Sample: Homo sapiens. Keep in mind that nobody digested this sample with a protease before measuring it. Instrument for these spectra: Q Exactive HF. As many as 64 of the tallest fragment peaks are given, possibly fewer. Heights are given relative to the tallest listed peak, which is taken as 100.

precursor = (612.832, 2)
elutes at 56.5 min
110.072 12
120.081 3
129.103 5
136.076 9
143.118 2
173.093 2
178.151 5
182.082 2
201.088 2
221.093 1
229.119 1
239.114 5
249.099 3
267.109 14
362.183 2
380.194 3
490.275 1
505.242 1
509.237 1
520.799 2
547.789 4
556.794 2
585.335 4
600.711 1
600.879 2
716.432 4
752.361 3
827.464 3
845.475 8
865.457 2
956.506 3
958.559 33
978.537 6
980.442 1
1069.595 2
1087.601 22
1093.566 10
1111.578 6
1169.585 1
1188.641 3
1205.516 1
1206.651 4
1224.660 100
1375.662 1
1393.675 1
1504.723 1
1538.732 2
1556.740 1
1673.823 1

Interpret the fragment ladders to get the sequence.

Precursor: m/z 612.832; charge: 2+; neutral mass: 1223.649 Da.

y ladder from the C-terminus, baseline water + proton = 19.018:
y(n) 716.432: +697.414 = an unassigned stretch
y(n) 845.475: +129.043 = E
y(n) 958.559: +113.084 = L/I
y(n) 1087.601: +129.042 = E
Interval from the last y ion to the full peptide (MH+): 137.06 = H

Reading from the N-terminal end, the b series starts at a proton (1.007):
b2 267.109: +266.102 = a mass that would fit E + H
b3 380.194: +113.085 = L/I
b4 509.237: +129.043 = E
b(n) 865.457: +356.220 = an unassigned stretch
b(n) 978.537: +113.080 = L/I
b(n) 1093.566: +115.029 = D
Beyond the last b ion, up to the whole peptide (MH+, less water): 113.08 = L/I

Combined: HELE{356.220}LDL. These steps give only the mass of each gap. L stands for leucine or isoleucine, which have the same mass.

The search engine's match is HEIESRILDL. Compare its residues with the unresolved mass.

356.220 Da is SRI, whose residues add up to 356.217.
The whole peptide comes to 1223.651 Da, against 1223.649 measured.

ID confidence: 99%
Peak labels:
716.432  y6+
845.475  y7+
958.559  y8+
1087.601  y9+
267.109  b2+
380.194  b3+
509.237  b4+
865.457  b7+
978.537  b8+
1093.566  b9+
229.119  y2-H2O+
827.464  y7-H2O+
1069.595  y9-H2O+
249.099  b2-H2O+
362.183  b3-H2O+
239.114  a2+
1224.660  parent+
110.072  Imm-H